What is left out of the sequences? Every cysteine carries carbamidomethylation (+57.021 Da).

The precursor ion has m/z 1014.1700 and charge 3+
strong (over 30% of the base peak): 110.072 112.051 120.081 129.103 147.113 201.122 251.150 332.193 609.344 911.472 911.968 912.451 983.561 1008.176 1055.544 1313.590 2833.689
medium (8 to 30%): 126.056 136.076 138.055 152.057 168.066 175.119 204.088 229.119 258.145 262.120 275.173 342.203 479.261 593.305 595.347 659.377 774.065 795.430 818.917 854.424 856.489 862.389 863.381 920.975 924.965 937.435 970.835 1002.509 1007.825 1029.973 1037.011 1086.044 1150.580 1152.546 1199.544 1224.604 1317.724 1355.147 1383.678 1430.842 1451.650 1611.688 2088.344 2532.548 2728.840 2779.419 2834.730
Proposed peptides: {"EVLAGRPLFPHVLCHNCAVEFNFGQK picked at isotope +1": "low, 50%", "EVLAGRPLFPHVLCHN[Deamidated]CAVEFNFGQK": "low, 40%"}
Source protein: Heterogeneous nuclear ribonucleoprotein U (HNRNPU, Q00839); Organism: Homo sapiens; Measured neutral mass: 3039.488 Da (M+1 peak)
Peak assignments for the leading candidate: {"y1": 147.113, "y2": 275.173, "y3": 332.193, "y4": 479.261, "y5": 593.305, "y10": 1199.544, "y11": 1313.590, "y14^2": 862.389, "b2": 229.119, "b3": 342.203, "b9": 983.561, "b11^2": 609.344, "b14^2": 795.430, "b16^2": 920.975, "b19^2": 1086.044, "b20^2": 1150.580, "y1-18": 129.103, "y2-17": 258.145, "b16-18^2": 911.968, "a2": 201.122, "precursor-18^3": 1007.825, "precursor-17^3": 1008.176, "FN internal": 262.120, "immonium H": 110.072, "immonium F": 120.081}

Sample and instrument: The sample material stems from Homo sapiens. The sample: material: cells; extract: HLA class I bound peptides (immunoprecipitation); fraction: SCX fraction 3. MS/MS fragmentation: HCD.